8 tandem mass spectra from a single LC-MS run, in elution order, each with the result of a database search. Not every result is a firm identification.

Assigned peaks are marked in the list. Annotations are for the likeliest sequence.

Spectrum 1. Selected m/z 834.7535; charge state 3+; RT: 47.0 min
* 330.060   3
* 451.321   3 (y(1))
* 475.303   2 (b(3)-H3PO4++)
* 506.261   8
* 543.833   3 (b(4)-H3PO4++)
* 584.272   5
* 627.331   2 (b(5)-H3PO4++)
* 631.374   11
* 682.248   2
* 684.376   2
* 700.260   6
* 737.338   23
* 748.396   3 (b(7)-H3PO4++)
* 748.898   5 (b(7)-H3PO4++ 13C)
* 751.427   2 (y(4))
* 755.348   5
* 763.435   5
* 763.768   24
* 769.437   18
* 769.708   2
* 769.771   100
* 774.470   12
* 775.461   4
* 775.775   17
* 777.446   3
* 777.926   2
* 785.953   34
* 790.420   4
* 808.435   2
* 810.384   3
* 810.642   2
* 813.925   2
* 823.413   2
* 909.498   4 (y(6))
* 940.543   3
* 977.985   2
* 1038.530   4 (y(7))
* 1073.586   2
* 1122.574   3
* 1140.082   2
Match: (tmtpro)-EK(tmtpro)T(ph)HS(ph)LEGTGNEK(tmtpro) (good)
Bonds covered: 4 of 12

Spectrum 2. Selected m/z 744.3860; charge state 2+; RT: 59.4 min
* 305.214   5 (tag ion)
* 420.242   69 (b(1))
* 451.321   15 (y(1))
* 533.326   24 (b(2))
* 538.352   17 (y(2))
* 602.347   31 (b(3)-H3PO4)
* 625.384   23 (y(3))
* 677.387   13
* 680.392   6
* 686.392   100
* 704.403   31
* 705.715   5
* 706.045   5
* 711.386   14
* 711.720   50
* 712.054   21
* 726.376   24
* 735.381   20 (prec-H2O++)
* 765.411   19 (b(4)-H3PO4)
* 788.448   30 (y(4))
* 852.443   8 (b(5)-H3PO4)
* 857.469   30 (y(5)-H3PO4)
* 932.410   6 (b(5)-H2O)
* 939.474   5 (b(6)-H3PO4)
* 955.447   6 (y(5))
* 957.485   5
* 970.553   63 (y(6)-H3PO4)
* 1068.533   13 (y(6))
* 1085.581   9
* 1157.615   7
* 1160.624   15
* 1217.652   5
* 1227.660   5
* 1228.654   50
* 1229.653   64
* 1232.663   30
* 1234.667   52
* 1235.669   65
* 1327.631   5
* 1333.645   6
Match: (tmtpro)-DIS(ph)YSSK(tmtpro) (firm)
Bonds covered: 6 of 6

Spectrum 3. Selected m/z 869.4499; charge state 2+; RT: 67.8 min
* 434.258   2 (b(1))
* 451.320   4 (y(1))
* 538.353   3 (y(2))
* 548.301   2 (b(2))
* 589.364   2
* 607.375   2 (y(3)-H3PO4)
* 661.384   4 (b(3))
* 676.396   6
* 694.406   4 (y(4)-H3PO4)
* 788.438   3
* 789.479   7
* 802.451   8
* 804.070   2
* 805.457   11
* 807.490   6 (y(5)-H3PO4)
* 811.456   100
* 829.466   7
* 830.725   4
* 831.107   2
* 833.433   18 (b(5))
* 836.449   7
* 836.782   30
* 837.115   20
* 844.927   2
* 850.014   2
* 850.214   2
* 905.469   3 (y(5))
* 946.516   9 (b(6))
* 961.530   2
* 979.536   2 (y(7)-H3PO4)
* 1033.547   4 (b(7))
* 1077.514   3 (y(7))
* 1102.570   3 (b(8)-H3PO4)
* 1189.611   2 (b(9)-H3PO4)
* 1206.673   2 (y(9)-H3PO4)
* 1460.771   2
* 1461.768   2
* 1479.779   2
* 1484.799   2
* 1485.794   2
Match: (tmtpro)-ENIGDISS(ph)SK(tmtpro) (good)
Bonds covered: 8 of 9

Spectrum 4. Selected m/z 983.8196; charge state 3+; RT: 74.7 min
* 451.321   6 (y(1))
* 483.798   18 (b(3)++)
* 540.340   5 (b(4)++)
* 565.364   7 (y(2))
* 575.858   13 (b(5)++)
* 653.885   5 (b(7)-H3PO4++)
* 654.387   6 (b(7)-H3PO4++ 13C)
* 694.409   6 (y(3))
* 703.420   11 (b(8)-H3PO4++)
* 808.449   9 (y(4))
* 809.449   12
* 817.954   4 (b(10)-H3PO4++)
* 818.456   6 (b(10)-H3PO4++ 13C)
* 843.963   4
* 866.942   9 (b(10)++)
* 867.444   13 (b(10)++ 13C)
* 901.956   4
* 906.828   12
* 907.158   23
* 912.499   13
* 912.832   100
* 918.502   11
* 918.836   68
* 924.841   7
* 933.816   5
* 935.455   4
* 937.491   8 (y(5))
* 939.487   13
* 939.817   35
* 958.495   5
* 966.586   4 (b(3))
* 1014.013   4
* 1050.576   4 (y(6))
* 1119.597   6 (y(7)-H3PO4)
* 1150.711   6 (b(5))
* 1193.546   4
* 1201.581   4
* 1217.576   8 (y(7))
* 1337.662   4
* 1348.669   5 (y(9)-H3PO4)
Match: (tmtpro)-K(tmtpro)NDLASS(ph)VNDS(ph)IENENK(tmtpro) (tentative) or (tmtpro)-K(tmtpro)NDLAS(ph)SVNDS(ph)IENENK(tmtpro) (tentative)

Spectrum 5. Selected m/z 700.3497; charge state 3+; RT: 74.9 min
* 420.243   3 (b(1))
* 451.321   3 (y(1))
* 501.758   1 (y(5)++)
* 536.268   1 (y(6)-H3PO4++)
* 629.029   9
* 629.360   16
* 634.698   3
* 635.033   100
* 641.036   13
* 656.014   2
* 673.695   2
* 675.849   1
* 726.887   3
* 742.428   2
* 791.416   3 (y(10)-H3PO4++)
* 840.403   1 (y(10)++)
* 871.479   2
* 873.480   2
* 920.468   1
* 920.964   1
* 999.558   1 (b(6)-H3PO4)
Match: (tmtpro)-DIHFLS(ph)RNNS(ph)K(tmtpro) (good)
Bonds covered: 3 of 10

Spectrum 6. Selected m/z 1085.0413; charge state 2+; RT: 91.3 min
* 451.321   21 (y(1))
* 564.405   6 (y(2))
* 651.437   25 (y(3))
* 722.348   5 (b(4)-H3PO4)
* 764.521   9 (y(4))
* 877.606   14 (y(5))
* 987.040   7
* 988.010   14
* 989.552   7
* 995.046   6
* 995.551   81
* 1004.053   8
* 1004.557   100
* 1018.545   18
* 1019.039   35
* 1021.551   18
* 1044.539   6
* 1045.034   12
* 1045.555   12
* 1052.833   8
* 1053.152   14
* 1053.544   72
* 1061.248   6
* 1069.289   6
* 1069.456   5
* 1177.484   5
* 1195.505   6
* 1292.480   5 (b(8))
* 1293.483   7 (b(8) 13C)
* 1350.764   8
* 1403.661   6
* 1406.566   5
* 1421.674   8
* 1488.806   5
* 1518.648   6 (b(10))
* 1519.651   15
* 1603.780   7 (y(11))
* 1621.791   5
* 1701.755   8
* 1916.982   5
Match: (tmtpro)-NM(ox)SS(ph)NENDIISLK(tmtpro) (tentative) or (tmtpro)-NM(ox)S(ph)SNENDIISLK(tmtpro) (tentative)

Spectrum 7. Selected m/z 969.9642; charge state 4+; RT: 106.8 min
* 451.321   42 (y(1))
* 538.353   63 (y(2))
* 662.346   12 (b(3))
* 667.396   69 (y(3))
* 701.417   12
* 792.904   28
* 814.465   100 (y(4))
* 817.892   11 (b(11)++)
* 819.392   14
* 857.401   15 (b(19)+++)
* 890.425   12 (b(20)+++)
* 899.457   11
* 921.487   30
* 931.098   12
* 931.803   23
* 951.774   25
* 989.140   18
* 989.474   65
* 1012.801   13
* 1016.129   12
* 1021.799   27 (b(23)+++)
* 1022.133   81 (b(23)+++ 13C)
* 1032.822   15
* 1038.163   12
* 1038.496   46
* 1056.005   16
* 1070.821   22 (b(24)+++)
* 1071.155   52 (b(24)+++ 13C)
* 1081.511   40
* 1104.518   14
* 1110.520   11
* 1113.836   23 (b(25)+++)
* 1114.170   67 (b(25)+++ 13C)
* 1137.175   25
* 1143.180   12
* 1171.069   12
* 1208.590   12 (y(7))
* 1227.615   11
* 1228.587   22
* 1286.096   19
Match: (tmtpro)-QNDDHTNQTYIHNINNLDDVS(ph)NLFESK(tmtpro) (fair)

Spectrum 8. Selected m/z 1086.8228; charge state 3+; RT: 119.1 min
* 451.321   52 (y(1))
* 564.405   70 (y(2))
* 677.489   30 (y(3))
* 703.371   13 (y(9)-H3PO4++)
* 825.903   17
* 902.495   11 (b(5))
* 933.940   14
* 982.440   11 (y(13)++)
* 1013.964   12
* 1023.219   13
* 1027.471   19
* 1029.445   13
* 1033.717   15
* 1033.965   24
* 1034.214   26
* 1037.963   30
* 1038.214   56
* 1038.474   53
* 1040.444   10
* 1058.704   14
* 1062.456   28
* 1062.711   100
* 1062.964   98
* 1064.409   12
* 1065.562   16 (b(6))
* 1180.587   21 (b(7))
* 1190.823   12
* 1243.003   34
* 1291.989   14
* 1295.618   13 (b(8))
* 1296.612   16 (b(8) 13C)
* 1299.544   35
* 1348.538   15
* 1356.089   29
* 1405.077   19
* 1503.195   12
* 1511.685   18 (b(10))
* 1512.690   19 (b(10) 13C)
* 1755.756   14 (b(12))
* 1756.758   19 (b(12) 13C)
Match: (tmtpro)-SFYSIYDDTDEDEDS(ph)DYHILK(tmtpro) (fair) or (tmtpro)-SFYSIYDDTDEDEDSDY(ph)HILK(tmtpro) (speculative)

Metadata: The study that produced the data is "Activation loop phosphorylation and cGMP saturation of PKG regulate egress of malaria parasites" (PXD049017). The sample derives from Plasmodium falciparum 3D7. The sample: strain: 3D7; material: schizonts; treatment: compound 2 for 2 h then washout for 15 min; extract: phosphopeptides (SMOAC TiO2 and Fe-NTA), high pH reversed-phase fraction; tmt mix: PKG-GFP control, pkg T695A and pkg T695E lines (rapamycin treated), 3 biological x 2 technical replicates; fraction: 4. The digest was prepared with trypsin. Recorded with CID fragmentation (instrument: Orbitrap Eclipse).